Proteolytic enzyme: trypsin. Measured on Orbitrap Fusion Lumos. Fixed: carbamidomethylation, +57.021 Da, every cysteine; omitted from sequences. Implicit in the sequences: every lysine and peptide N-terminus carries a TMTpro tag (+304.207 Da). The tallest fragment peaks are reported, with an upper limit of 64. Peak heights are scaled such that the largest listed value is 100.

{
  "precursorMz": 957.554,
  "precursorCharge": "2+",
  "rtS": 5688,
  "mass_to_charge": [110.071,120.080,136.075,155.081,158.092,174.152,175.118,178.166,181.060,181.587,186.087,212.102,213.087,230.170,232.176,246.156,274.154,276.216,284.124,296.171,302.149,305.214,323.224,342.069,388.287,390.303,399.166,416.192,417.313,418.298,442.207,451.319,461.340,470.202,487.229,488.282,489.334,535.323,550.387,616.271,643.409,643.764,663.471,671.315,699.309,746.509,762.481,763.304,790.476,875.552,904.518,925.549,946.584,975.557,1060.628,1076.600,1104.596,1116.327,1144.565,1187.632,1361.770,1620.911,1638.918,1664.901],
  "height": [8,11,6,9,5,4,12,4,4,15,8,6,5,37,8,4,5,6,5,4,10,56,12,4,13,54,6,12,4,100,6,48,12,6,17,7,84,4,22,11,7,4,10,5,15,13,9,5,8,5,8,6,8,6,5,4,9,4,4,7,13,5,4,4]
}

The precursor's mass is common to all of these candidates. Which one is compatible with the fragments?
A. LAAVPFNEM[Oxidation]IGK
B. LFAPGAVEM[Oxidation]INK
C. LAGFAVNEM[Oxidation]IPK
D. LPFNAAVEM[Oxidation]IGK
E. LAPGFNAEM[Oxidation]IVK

Option E.

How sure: 99%
Ion assignments: 451.319 y_1 | 550.387 y_2 | 663.471 y_3 | 418.298 b_1 | 489.334 b_2 | 643.409 b_4 | 790.476 b_5 | 904.518 b_6 | 975.557 b_7 | 1104.596 b_8 | 746.509 y_4-CH4SO | 875.552 y_5-CH4SO | 946.584 y_6-CH4SO | 1060.628 y_7-CH4SO | 1361.770 y_10-CH4SO | 1187.632 b_9-CH4SO | 390.303 a_1 | 461.340 a_2 | 762.481 a_5 | 1076.600 a_8 | 925.549 precursor-CH4SO 2+ | 155.081 int. PG | 158.092 int. NA-CO | 186.087 int. NA | 302.149 int. PGF | 416.192 int. PGFN | 487.229 int. PGFNA | 616.271 int. PGFNAE | 120.080 Imm-F | 305.214 tag ion